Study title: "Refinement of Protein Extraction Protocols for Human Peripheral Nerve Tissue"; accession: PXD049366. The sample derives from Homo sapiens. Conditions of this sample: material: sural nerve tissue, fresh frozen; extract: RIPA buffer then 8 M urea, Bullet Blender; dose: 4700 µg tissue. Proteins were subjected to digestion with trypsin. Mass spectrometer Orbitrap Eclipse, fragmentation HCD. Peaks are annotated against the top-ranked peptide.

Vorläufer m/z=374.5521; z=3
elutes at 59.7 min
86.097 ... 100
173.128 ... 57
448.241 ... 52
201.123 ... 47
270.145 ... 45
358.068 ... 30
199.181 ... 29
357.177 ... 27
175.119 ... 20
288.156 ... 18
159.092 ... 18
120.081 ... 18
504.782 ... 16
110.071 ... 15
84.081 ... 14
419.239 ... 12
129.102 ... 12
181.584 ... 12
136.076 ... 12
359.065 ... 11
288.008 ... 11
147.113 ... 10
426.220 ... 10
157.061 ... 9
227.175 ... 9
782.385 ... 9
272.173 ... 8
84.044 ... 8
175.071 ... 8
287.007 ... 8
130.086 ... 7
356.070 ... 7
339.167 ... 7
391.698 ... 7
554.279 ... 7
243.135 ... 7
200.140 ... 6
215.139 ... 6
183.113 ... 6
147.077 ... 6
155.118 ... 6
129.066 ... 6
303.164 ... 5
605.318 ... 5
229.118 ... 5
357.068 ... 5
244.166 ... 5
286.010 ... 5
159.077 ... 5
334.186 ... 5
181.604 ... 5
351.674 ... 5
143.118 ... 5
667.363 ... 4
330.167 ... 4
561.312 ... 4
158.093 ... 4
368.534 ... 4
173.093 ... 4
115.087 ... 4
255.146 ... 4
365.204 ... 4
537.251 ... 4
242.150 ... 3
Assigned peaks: {"84.04": "Imm-Q-NH3", "86.10": "Imm-L/I", "110.07": "Imm-H", "158.09": "y1-NH3", "175.12": "y1", "199.18": "a2", "227.18": "b2", "334.19": "y5 2+", "357.18": "int. DLQ", "391.70": "y6 2+", "426.22": "y3", "448.24": "y7 2+", "504.78": "y8 2+", "537.25": "y4-NH3", "554.28": "y4", "667.36": "y5", "782.39": "y6"}
Proposed sequence: LLLDLQHNR 0.99
Modifications: none | Calculated mass: 1120.6353 Da | Precursor error: -0.7 ppm | Matched intensity: 39% | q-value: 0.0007 | Protein: Prolargin (PRELP, P51888) | Location: 198-206 | Organism: Homo sapiens | Neutral mass: 1120.634 Da | Cleavage: one end was not made by the enzyme | Stretches of unproven order: H7-N8